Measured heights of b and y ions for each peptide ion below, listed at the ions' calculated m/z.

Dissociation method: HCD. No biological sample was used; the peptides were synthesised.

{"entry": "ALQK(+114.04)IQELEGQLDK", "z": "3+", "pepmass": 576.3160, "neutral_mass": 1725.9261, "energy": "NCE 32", "x": [147.113,185.128,262.140,278.166,313.187,334.708,375.224,398.737,401.719,503.282,555.325,560.304,668.409,689.346,707.880,771.910,802.430,925.510,931.473,1059.532,1172.616], "I": [12.0,35.0,30.0,3.0,13.0,3.0,25.0,3.0,3.0,8.0,16.0,77.0,15.0,100.0,9.0,5.0,56.0,10.0,61.0,31.0,18.0], "ann": ["y(1)+","b(2)+","y(2)+","b(4)++","b(3)+","b(5)++","y(3)+","b(6)++","y(7)++","y(4)+","b(4)+","y(5)+","b(5)+","y(6)+","y(11)++","y(12)++","y(7)+","b(7)+","y(8)+","y(9)+","y(10)+"]}

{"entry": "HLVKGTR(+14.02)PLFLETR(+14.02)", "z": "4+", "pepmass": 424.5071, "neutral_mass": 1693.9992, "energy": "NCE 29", "x": [189.135,251.150,266.658,290.182,339.550,350.219,388.573,403.753,419.225,449.270,478.314,508.822,532.309,580.843,582.356,609.354,638.898,673.401,679.377,703.419], "I": [11.0,45.0,7.0,64.0,6.0,11.0,10.0,6.0,100.0,2.0,2.0,57.0,54.0,6.0,69.0,26.0,9.0,5.0,8.0,2.0], "ann": ["y(1)+","b(2)+","y(4)++","y(2)+","b(9)+++","b(3)+","b(10)+++","b(7)++","y(3)+","y(11)+++","b(4)+","b(9)++","y(4)+","y(9)++","b(10)++","y(10)++","b(11)++","y(11)++","y(5)+","b(12)++"]}

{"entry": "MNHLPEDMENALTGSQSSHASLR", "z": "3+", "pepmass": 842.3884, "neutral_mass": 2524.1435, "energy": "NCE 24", "x": [175.119,375.235,383.150,446.272,496.234,515.257,565.781,583.331,606.245,641.763,757.395,844.905,972.486,1015.466,1029.507,1072.008,1130.555,1140.537,1243.639], "I": [2.6,2.6,23.1,2.6,33.3,2.6,2.6,2.6,2.6,5.1,5.1,2.6,2.6,100.0,10.3,12.8,12.8,2.6,2.6], "ann": ["y(1)+","y(3)+","b(3)+","y(4)+","b(4)+","y(10)++","y(11)++","y(5)+","b(10)++","b(11)++","y(7)+","y(16)++","y(9)+","y(19)++","y(10)+","y(20)++","y(11)+","y(21)++","y(12)+"]}

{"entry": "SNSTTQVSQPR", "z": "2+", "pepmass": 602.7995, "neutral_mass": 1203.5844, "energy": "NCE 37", "x": [175.119,202.082,272.172,289.114,400.230,487.262,491.210,586.331,714.389,815.437,916.485,1003.517], "I": [10.0,62.0,66.0,13.0,15.0,100.0,1.0,79.0,70.0,85.0,43.0,48.0], "ann": ["y(1)+","b(2)+","y(2)+","b(3)+","y(3)+","y(4)+","b(5)+","y(5)+","y(6)+","y(7)+","y(8)+","y(9)+"]}

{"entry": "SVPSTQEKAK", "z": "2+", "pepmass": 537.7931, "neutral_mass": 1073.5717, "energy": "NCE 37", "x": [147.113,187.108,218.150,284.160,346.245,352.701,371.193,396.217,444.743,472.240,475.287,600.299,603.346,704.394,791.426,888.479], "I": [100.0,96.0,21.0,8.0,89.0,1.0,5.0,3.0,100.0,13.0,10.0,12.0,7.0,31.0,60.0,63.0], "ann": ["y(1)+","b(2)+","y(2)+","b(3)+","y(3)+","y(6)++","b(4)+","y(7)++","y(8)++","b(5)+","y(4)+","b(6)+","y(5)+","y(6)+","y(7)+","y(8)+"]}

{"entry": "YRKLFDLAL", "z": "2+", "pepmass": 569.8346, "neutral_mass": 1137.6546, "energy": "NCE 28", "x": [132.102,203.139,316.223,320.172,354.713,412.227,431.250,468.769,504.287,561.351,708.419,819.497,823.446,936.530,1007.567], "I": [19.0,37.0,4.0,7.0,2.0,29.0,2.0,60.0,100.0,19.0,18.0,2.0,46.0,30.0,18.0], "ann": ["y(1)+","y(2)+","y(3)+","b(2)+","b(5)++","b(6)++","y(4)+","b(7)++","b(8)++","b(4)+","b(5)+","y(7)+","b(6)+","b(7)+","b(8)+"]}

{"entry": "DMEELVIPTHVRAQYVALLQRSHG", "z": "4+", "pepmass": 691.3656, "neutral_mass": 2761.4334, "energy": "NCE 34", "x": [213.098,247.075,292.649,300.130,349.191,376.117,405.733,441.251,456.231,490.785,505.160,572.317,578.989,584.290,612.671,618.244,645.022,682.717,697.374,715.740,717.312,749.916,753.434,796.448,799.450,810.458,867.979,881.495,918.503,927.449,967.029,980.564,1023.571,1073.106], "I": [13.0,49.0,1.0,3.0,5.0,32.0,7.0,7.0,5.0,2.0,24.0,2.0,6.0,14.0,4.0,8.0,80.0,25.0,14.0,4.0,3.0,3.0,6.0,3.0,6.0,8.0,7.0,12.0,10.0,1.0,100.0,2.0,14.0,6.0], "ann": ["y(2)+","b(2)+","y(5)++","y(3)+","y(6)++","b(3)+","y(7)++","y(8)++","y(4)+","y(9)++","b(4)+","y(10)++","y(15)+++","y(5)+","y(16)+++","b(5)+","y(17)+++","y(18)+++","y(6)+","y(19)+++","b(6)+","y(13)++","y(20)+++","y(21)+++","y(14)++","y(7)+","y(15)++","y(8)+","y(16)++","b(8)+","y(17)++","y(9)+","y(18)++","y(19)++"]}

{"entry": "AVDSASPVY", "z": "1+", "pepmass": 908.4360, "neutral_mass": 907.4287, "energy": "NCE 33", "x": [171.113,182.081,281.150,286.140,373.172,378.202,444.209,465.234,531.241,628.294,727.362], "I": [12.0,4.0,20.0,16.0,15.0,100.0,11.0,32.0,12.0,7.0,4.0], "ann": ["b(2)+","y(1)+","y(2)+","b(3)+","b(4)+","y(3)+","b(5)+","y(4)+","b(6)+","b(7)+","b(8)+"]}

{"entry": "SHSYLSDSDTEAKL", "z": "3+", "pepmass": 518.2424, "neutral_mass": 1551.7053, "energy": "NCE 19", "x": [132.102,260.197,281.166,331.234,382.195,395.672,439.188,460.277,496.701,547.225,561.324,588.278,611.747,675.310,676.351,711.313,763.383,790.337,877.369,992.396,1293.523], "I": [24.0,18.0,41.0,42.0,27.0,59.0,40.0,59.0,91.0,31.0,100.0,19.0,21.0,9.0,56.0,27.0,35.0,37.0,7.0,11.0,8.0], "ann": ["y(1)+","y(2)+","y(5)++","y(3)+","y(7)++","b(7)++","b(8)++","y(4)+","b(9)++","b(10)++","y(5)+","b(5)+","b(11)++","b(6)+","y(6)+","b(13)++","y(7)+","b(7)+","b(8)+","b(9)+","b(12)+"]}

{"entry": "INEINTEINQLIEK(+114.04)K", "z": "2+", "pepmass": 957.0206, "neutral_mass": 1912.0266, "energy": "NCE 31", "x": [147.113,228.134,357.177,389.251,470.261,518.293,584.304,631.377,685.352,722.394,744.461,778.936,814.394,843.457,872.520,900.479,927.478,986.563,1099.647,1169.580,1228.690,1282.664,1329.737,1443.780,1556.864,1685.907], "I": [5.0,37.0,100.0,27.0,11.0,35.0,5.0,25.0,4.0,3.0,15.0,5.0,7.0,6.0,11.0,7.0,3.0,39.0,31.0,4.0,22.0,3.0,27.0,47.0,9.0,4.0], "ann": ["y(1)+","b(2)+","b(3)+","y(2)+","b(4)+","y(3)+","b(5)+","y(4)+","b(6)+","y(11)++","y(5)+","y(12)++","b(7)+","y(13)++","y(6)+","y(14)++","b(8)+","y(7)+","y(8)+","b(10)+","y(9)+","b(11)+","y(10)+","y(11)+","y(12)+","y(13)+"]}

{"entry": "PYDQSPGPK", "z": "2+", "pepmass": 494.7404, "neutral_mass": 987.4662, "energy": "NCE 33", "x": [147.113,244.166,261.123,301.187,376.150,398.240,485.272,504.209,591.241,613.330,728.357,745.315,891.421], "I": [2.0,16.0,11.0,8.0,10.0,79.0,20.0,2.0,4.0,27.0,92.0,2.0,100.0], "ann": ["y(1)+","y(2)+","b(2)+","y(3)+","b(3)+","y(4)+","y(5)+","b(4)+","b(5)+","y(6)+","y(7)+","b(7)+","y(8)+"]}

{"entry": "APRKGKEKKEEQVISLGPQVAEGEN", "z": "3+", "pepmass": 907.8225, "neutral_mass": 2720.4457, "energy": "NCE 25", "x": [133.061,262.103,319.125,448.167,512.325,519.205,576.846,618.273,641.367,705.397,754.931,811.473,843.384,854.989,895.547,900.406,911.531,940.042,988.568,1013.490,1052.597,1100.522,1102.131,1137.650,1202.171,1213.606,1230.682,1295.203], "I": [17.4,4.3,13.0,19.6,4.3,30.4,2.2,8.7,8.7,13.0,41.3,100.0,13.0,26.1,2.2,30.4,95.7,50.0,2.2,6.5,39.1,19.6,71.7,52.2,23.9,4.3,8.7,4.3], "ann": ["y(1)+","y(2)+","y(3)+","y(4)+","b(9)++","y(5)+","b(10)++","y(6)+","b(11)++","b(12)++","b(13)++","b(14)++","y(8)+","b(15)++","b(8)+","y(9)+","b(16)++","b(17)++","b(18)++","y(10)+","b(19)++","y(11)+","b(20)++","b(21)++","b(22)++","y(12)+","b(23)++","b(24)++"]}

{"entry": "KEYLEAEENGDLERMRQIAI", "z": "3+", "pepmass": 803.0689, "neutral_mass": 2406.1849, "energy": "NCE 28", "x": [258.145,421.208,534.292,565.329,651.353,663.335,708.375,772.896,837.417,872.936,937.457,993.999,1075.531,1140.052], "I": [16.7,11.1,11.1,33.3,16.7,5.6,11.1,16.7,16.7,55.6,77.8,55.6,100.0,77.8], "ann": ["b(2)+","b(3)+","b(4)+","y(9)++","y(11)++","b(5)+","y(12)++","y(13)++","y(14)++","y(15)++","y(16)++","y(17)++","y(18)++","y(19)++"]}